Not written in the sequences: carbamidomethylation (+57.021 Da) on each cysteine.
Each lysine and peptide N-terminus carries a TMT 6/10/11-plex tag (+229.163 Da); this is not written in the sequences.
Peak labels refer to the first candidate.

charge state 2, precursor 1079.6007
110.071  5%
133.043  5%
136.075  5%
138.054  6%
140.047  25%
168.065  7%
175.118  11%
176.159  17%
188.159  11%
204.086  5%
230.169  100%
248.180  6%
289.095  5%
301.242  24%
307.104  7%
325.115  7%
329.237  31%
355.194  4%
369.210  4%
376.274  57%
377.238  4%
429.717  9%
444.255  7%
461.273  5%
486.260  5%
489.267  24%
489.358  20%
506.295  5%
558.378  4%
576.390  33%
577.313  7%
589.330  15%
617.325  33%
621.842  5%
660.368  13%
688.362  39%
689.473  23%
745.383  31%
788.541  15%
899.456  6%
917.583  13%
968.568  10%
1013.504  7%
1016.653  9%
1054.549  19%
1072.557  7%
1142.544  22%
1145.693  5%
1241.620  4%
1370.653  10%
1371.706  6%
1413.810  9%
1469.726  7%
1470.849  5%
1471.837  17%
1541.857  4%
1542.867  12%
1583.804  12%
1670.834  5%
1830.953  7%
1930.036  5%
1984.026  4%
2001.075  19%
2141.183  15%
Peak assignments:
376.274	y1 +K
489.358	y2 +L
576.390	y3 +S
689.473	y4 +L
788.541	y5 +V
917.583	y6 +E
1016.653	y7 +V
1145.693	y8 +E
1413.810	y11 +PGN
1541.857	y13 +AG
329.237	b1 +V
489.267	b2 +C
617.325	b3 +Q
688.362	b4 +A
745.383	b5 +G
899.456	b7 +PG
1013.504	b8 +N
1142.544	b9 +E
1241.620	b10 +V
1370.653	b11 +E
1469.726	b12 +V
558.378	y3-18
301.242	a1
461.273	a2
589.330	a3
660.368	a4
289.095	CQ internal
133.043	C(cam) immonium
230.169	intact tag
Candidate sequences:
* VCQAGPGNEVEVLSLK (0.99)
Modified residues: only the fixed ones
Chemical formula: C88[13C]8H162N22[15N]2O29S
Theoretical neutral mass: 2157.1869 Da
Precursor mass error: -0.0 ppm
Intensity explained: 65%
Neutral mass: 2157.187 Da
Stretches of unproven order: P6-G7

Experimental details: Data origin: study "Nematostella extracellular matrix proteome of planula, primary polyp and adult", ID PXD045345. The biological source of the sample is Nematostella vectensis. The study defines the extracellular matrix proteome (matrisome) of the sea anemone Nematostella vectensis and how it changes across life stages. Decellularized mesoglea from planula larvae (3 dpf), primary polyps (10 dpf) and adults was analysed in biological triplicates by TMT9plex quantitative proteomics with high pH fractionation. For digestion, trypsin was used. Instrument of acquisition: Q Exactive.